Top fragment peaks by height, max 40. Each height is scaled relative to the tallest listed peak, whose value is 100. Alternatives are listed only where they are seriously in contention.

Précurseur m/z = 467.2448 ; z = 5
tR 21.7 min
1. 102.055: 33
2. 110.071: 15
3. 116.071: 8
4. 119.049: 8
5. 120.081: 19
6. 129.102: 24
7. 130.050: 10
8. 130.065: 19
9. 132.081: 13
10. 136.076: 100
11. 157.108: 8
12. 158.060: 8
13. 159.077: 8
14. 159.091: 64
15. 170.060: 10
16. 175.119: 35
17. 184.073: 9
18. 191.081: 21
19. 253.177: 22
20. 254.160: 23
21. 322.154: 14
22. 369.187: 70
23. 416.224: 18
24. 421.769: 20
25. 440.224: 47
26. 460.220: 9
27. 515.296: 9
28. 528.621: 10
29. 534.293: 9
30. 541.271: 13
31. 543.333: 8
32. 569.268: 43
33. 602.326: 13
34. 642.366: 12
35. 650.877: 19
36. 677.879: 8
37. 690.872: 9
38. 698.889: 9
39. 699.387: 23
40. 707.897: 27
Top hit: RPDAEYWNSQKDLLERRR [0.99]
Precursor mass error: +1.9 ppm
Explained intensity: 66%
Bond coverage: 10 of 17
Organism: Homo sapiens
Annotated peaks: y(1) at 175.119, y(6)²⁺ at 421.769, y(8)²⁺ at 543.333, y(10)²⁺ at 650.877, y(11)²⁺ at 707.897, y(12)³⁺ at 534.293, b(2) at 254.160, b(3) at 369.187, b(4) at 440.224, b(5) at 569.268, y(1)-H2O at 157.108, y(10)-NH3²⁺ at 642.366, y(11)-H2O²⁺ at 698.889, y(11)-NH3²⁺ at 699.387, a(5) at 541.271, imm E at 102.055, imm Y at 136.076, imm W at 159.091

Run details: This sample is of Homo sapiens origin. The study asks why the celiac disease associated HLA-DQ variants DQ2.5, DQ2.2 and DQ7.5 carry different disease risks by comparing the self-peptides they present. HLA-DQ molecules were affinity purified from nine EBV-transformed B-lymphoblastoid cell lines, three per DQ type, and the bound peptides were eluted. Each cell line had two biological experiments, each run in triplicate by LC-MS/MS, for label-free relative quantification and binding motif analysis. Conditions of this sample: strain: EBV-transformed B-lymphoblastoid cell line; material: cells; medium: RPMI with 10% fetal calf serum; extract: HLA-DQ bound peptides, anti-DQ affinity purification and acid elution; method: nano-LC C18, Q Exactive data-dependent acquisition, positive mode. Fragmentation mode: HCD.